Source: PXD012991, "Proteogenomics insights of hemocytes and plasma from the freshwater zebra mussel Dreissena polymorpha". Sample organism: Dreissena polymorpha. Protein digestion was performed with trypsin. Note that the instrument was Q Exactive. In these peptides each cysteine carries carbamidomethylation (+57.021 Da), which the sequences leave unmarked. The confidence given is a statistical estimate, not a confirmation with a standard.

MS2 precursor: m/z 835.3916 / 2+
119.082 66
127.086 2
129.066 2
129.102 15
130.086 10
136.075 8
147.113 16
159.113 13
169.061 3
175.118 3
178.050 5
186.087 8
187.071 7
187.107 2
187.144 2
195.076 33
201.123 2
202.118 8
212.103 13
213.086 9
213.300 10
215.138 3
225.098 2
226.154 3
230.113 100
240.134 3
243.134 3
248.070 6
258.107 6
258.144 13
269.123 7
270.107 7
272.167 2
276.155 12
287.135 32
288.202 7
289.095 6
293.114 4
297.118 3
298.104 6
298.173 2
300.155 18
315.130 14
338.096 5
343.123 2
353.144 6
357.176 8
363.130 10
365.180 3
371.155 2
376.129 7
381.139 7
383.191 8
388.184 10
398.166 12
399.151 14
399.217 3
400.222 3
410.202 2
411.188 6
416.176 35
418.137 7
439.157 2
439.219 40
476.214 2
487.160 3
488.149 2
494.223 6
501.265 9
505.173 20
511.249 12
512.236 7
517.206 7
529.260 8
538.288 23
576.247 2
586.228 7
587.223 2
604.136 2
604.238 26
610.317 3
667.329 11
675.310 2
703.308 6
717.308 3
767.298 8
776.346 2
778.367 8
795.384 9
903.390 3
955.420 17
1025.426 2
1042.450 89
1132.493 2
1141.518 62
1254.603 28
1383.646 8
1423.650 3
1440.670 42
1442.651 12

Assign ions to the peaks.
129.102 = y1-18; 130.086 = y1-17; 136.075 = imm. Y; 147.113 = y1; 159.113 = internal VS-28; 169.061 = internal GE-18; 186.087 = internal QG; 187.071 = internal GE; 187.107 = internal VS; 202.118 = a2; 212.103 = b2-18; 213.086 = b2-17; 215.138 = internal EI-28; 230.113 = b2; 243.134 = internal EI; 248.070 = internal SC; 258.107 = internal QE; 258.144 = y2-18; 269.123 = b3-18; 270.107 = b3-17; 276.155 = y2; 287.135 = b3; 289.095 = internal CQ; 293.114 = internal YE; 297.118 = internal QGE-18; 300.155 = internal GEI; 315.130 = internal QGE; 357.176 = internal QEV; 376.129 = internal SCQ; 388.184 = a4; 398.166 = b4-18; 399.151 = b4-17; 416.176 = b4; 418.137 = internal CQE; 439.219 = y3; 501.265 = a5; 505.173 = internal SCQE; 511.249 = b5-18; 512.236 = b5-17; 517.206 = internal CQEV; 529.260 = b5; 538.288 = y4; 610.317 = b6-18; 667.329 = y5; 776.346 = y13-17^2; 778.367 = y6-17; 795.384 = y6; 955.420 = y7; 1025.426 = y8-17; 1042.450 = y8; 1132.493 = b10; 1141.518 = y9; 1254.603 = y10; 1383.646 = y11; 1423.650 = y12-17; 1440.670 = y12

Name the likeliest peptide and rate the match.
TQGEIVSCQEVYEK (prob. 0.99)

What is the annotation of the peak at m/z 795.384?
m/z 795.384: y6, the last 6 residues (QEVYEK), charge 1+.

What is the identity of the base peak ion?
m/z 230.113 is identified as b2, representing the first 2 residues (TQ), charge 1+.